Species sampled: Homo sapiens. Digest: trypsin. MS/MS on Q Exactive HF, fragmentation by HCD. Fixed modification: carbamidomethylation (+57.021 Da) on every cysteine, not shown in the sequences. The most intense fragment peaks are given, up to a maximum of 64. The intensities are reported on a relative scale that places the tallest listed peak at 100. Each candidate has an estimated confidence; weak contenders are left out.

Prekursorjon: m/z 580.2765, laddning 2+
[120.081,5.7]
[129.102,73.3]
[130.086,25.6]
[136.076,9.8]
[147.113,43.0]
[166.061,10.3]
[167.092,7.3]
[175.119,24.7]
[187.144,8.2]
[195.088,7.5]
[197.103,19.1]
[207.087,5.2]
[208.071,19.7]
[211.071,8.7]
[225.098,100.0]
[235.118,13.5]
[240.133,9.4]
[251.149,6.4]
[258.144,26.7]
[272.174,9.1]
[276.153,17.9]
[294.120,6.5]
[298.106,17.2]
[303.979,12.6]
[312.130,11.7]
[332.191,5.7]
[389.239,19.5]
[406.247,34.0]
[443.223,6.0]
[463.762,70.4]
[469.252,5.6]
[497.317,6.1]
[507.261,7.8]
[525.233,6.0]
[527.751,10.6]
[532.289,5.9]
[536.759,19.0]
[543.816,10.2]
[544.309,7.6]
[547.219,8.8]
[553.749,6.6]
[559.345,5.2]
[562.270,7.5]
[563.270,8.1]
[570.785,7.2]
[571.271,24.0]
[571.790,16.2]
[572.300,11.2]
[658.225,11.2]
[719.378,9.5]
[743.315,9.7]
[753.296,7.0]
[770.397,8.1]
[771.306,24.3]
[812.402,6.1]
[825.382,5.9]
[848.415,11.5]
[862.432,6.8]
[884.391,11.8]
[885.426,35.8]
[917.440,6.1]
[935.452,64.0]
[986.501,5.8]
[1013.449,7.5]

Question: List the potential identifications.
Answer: SHSECGIIEK
Match probability: 0.99
Other candidates: none

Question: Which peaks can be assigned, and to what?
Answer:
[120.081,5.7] ?
[129.102,73.3] y1-H2O+
[130.086,25.6] y1-NH3+
[136.076,9.8] ?
[147.113,43.0] y1+
[166.061,10.3] ?
[167.092,7.3] ?
[175.119,24.7] ?
[187.144,8.2] ?
[195.088,7.5] ?
[197.103,19.1] a2+
[207.087,5.2] b2-H2O+
[208.071,19.7] ?
[211.071,8.7] ?
[225.098,100.0] b2+
[235.118,13.5] ?
[240.133,9.4] ?
[251.149,6.4] ?
[258.144,26.7] y2-H2O+
[272.174,9.1] ?
[276.153,17.9] y2+
[294.120,6.5] b3-H2O+
[298.106,17.2] ?
[303.979,12.6] ?
[312.130,11.7] b3+
[332.191,5.7] ?
[389.239,19.5] y3+
[406.247,34.0] ?
[443.223,6.0] ?
[463.762,70.4] ?
[469.252,5.6] ?
[497.317,6.1] ?
[507.261,7.8] ?
[525.233,6.0] ?
[527.751,10.6] y9-H2O++
[532.289,5.9] ?
[536.759,19.0] y9++
[543.816,10.2] ?
[544.309,7.6] ?
[547.219,8.8] ?
[553.749,6.6] ?
[559.345,5.2] y5+
[562.270,7.5] ?
[563.270,8.1] ?
[570.785,7.2] ?
[571.271,24.0] prec-H2O++
[571.790,16.2] ?
[572.300,11.2] ?
[658.225,11.2] b6+
[719.378,9.5] y6+
[743.315,9.7] a7+
[753.296,7.0] b7-H2O+
[770.397,8.1] ?
[771.306,24.3] b7+
[812.402,6.1] ?
[825.382,5.9] ?
[848.415,11.5] y7+
[862.432,6.8] ?
[884.391,11.8] b8+
[885.426,35.8] ?
[917.440,6.1] y8-H2O+
[935.452,64.0] y8+
[986.501,5.8] ?
[1013.449,7.5] ?

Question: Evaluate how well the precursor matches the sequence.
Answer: From the calculated m/z, 580.2742, an error of +3.9 ppm follows.